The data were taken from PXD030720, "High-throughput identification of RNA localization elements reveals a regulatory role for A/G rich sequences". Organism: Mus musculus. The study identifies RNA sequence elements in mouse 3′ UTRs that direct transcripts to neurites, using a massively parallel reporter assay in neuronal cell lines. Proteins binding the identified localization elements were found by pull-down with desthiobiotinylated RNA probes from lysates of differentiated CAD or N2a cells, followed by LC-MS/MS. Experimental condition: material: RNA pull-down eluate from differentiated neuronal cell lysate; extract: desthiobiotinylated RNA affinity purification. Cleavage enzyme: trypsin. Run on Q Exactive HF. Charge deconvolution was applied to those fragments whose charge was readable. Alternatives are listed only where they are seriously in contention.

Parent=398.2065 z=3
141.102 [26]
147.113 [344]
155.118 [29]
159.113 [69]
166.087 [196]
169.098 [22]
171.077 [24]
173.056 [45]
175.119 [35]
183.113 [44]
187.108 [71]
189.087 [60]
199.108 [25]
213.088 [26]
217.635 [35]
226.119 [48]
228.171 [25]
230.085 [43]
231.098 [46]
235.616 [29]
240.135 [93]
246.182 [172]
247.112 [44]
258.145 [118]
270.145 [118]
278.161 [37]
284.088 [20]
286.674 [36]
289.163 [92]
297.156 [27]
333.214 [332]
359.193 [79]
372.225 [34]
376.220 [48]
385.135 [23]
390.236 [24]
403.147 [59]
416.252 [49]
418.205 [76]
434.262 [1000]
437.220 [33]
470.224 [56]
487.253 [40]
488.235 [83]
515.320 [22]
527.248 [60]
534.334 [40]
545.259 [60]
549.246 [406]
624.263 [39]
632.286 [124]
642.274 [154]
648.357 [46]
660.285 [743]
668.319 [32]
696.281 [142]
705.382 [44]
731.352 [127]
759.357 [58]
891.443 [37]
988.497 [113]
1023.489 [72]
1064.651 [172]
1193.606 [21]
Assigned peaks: 147.11 y1 +K | 246.18 y2 +V | 333.21 y3 +S | 434.26 y4 +T | 217.64 y4++ | 648.36 y6 +DV | 705.38 y7 +G | 258.15 b2 +KE | 359.19 b3 +T | 488.24 b4 +E | 545.26 b5 +G | 660.29 b6 +D | 759.36 b7 +V | 228.17 y2-H2O | 416.25 y4-H2O | 515.32 y5-H2O | 240.14 b2-H2O | 470.22 b4-H2O | 235.62 b4-H2O++ | 527.25 b5-H2O | 642.27 b6-H2O | 632.29 a6 | 159.11 int SV-CO | 169.10 int SV-H2O | 171.08 int TS-H2O | 173.06 int GD | 187.11 int SV | 189.09 int TS | 213.09 int ET-H2O | 231.10 int ET | 403.15 int TEGD
Suggested sequence: KETEGDVTSVK
Estimated probability: 99%
Calculated mass: 1191.5983 Da; Matched intensity: 64%; Residues the ladder does not order: K1-E2